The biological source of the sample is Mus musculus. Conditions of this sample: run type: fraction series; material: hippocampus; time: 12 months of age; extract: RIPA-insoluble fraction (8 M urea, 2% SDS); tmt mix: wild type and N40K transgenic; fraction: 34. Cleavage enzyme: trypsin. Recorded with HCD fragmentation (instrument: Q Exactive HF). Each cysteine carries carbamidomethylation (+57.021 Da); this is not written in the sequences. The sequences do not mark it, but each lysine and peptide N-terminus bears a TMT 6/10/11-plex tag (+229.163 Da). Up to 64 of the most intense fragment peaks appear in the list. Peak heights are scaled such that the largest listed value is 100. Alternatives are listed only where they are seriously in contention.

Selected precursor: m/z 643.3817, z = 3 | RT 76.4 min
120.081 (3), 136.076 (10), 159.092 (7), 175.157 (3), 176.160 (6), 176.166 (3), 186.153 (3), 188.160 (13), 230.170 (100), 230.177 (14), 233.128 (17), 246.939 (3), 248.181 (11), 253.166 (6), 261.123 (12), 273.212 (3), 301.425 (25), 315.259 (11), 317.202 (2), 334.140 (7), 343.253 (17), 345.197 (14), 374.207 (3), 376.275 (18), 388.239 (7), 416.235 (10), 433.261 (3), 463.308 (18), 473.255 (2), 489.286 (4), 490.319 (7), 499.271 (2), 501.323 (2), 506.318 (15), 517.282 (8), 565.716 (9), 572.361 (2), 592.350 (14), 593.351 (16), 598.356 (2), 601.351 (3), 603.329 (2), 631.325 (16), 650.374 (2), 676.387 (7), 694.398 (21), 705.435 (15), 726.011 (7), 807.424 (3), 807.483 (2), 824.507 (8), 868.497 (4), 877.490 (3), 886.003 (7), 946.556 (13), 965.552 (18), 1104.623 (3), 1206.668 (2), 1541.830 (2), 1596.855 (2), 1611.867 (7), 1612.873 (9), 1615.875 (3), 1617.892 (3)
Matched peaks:
y1 +K: 376.275
y2 +S: 463.308
y3 +E: 592.350
y4 +L: 705.435
y5 +Y: 868.497
y6 +P: 965.552
b1 +L: 343.253
b2 +Y: 506.318
b3 +S: 593.351
b4 +T: 694.398
b5 +I: 807.483
y7-NH3: 1104.623
b4-H2O: 676.387
b6-NH3: 946.556
b8-NH3: 1206.668
a1: 315.259
internal PYL: 374.207
Imm-Y: 136.076
intact tag: 230.170
Peptide: LYSTIRPYLESK
Probability: 0.99
Formula: C84[13C]8H148N18[15N]2O24; Theoretical neutral mass: 1927.1184 Da; Mass error: +2.5 ppm; Explained intensity: 52%; Organism: Mus musculus